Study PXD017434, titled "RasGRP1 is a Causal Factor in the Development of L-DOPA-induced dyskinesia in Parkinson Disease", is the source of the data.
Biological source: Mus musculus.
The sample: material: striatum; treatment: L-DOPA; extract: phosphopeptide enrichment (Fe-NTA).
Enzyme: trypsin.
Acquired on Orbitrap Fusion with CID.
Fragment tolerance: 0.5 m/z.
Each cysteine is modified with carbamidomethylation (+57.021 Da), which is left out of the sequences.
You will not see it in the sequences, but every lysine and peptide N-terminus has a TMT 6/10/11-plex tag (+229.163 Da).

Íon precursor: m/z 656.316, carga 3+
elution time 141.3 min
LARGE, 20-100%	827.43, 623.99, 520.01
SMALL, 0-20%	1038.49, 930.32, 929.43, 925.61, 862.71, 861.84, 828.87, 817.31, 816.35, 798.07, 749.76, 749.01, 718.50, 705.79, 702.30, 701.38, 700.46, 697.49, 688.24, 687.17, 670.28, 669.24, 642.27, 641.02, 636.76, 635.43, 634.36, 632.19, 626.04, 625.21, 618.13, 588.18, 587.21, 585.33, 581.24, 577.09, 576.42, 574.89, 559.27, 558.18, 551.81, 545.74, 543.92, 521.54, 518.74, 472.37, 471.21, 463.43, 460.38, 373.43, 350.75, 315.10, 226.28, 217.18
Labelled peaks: 217.18 (y2-H3PO4); 315.10 (y2); 471.21 (y3); 520.01 (b7++); 558.18 (y4); 559.27 (y4 13C); 576.42 (b8++); 623.99 (precursor-H3PO4+++); 634.36 (y10++); 641.02 (b9++); 669.24 (y5-H2O); 670.28 (y5-H2O 13C); 700.46 (b4); 701.38 (b4 13C); 749.01 (b11++); 816.35 (y6); 817.31 (y6 13C); 827.43 (b12++); 925.61 (b6); 929.43 (y7); 930.32 (y7 13C); 1038.49 (b7)
Peptide matches:
  DQNLPQILEESRS(ph)E [98%]
Modifications: phosphorylation on S13
Calculated monoisotopic mass: 1965.9248 Da
Explained intensity: 73%
Bond coverage: 8 of 13
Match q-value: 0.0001
Species: Mus musculus
Order not fixed by the main ion series: D1-L4, P5-Q6, S13-E14